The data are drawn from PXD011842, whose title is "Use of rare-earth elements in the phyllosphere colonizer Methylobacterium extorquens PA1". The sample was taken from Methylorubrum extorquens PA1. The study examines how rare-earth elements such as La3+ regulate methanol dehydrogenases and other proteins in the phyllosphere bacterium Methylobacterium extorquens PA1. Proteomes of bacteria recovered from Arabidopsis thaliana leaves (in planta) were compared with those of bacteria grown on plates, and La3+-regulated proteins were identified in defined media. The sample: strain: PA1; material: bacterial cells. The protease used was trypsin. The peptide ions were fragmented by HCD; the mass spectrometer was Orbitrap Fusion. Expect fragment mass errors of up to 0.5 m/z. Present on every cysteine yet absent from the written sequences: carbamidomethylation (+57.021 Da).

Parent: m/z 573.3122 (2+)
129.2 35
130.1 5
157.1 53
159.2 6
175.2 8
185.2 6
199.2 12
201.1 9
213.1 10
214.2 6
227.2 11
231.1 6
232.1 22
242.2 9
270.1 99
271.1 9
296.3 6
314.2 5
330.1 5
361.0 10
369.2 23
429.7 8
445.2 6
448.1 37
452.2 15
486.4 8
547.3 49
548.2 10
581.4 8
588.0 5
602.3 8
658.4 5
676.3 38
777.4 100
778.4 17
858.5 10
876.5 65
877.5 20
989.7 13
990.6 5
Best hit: (+43.01)-LIVTEVSEGR
Confidence in the match: good, 90%
Other contenders: nothing close
PTMs: carbamylation on the N-terminus
Calculated monoisotopic mass: 1144.6088 Da
Precursor error: +0.9 ppm
Share of listed intensity explained: 85%
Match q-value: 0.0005
Protein's organism: Methylorubrum extorquens
Observed mass: 1144.610 Da
Residues whose order the peaks leave open: none
Assignments: 129.2 (a1); 157.1 (b1); 175.2 (y1); 232.1 (y2); 242.2 (a2); 270.1 (b2); 361.0 (y3); 369.2 (b3); 429.7 (y8-H2O(2+)); 448.1 (y4); 452.2 (b4-H2O); 486.4 (y9-H2O(2+)); 547.3 (y5); 548.2 (y5 iso1); 581.4 (b5-H2O); 658.4 (y6-H2O); 676.3 (y6); 777.4 (y7); 778.4 (y7 iso1); 858.5 (y8-H2O); 876.5 (y8); 877.5 (y8 iso1); 989.7 (y9); 990.6 (y9 iso1)